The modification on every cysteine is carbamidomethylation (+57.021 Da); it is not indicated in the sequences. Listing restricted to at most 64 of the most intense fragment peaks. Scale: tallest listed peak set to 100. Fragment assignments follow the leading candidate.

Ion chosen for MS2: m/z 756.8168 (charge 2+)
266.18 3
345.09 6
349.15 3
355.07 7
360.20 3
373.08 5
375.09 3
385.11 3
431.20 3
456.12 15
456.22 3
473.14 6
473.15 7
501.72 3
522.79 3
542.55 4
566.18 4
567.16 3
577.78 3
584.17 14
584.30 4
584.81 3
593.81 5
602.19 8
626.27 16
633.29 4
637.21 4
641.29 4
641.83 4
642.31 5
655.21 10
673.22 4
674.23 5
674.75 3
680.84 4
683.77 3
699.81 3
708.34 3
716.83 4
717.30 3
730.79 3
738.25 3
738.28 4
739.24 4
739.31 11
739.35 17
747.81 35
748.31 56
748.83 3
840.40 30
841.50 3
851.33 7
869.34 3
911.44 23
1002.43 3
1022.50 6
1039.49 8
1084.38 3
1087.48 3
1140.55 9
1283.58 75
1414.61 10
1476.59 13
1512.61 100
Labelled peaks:
ion	m/z
y4	626.27
y5 +I	739.35
y6 +T	840.40
y7 +A	911.44
y7(2+)	456.22
y8 +Q	1039.49
y9 +T	1140.55
b2 +EY[Phospho]	373.08
b4 +TQ	602.19
b5 +A	673.22
b10(2+)	683.77
b2-H2O	355.07
b3-H2O	456.12
b4-H2O	584.17
b5-H2O	655.21
b7-H2O	869.34
b10-H2O(2+)	674.75
a2	345.09
prec-H2O(2+)	747.81
prec-NH3(2+)	748.31
prec	1512.61
int(Y[Phospho]TQ)	473.14
Potential peptides:
  EY[Phospho]TQATIY[Phospho]VHK (0.99)
Modifications: phosphorylation on Y2 and phosphorylation on Y8
Calculated mass: 1511.6099 Da
Precursor mass error: +6.1 ppm
Explained intensity: 60%
Cleavages seen: 7 of 10
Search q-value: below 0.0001
Organism: Homo sapiens
Neutral mass: 1511.619 Da

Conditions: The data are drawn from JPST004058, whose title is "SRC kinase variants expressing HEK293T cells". The sample under study is from Homo sapiens. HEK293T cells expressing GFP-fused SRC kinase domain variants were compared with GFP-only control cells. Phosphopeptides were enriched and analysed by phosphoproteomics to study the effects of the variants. Experimental condition: strain: HEK293T; material: cell lysate; extract: TiO2 phosphopeptide enrichment. Proteolysis: trypsin.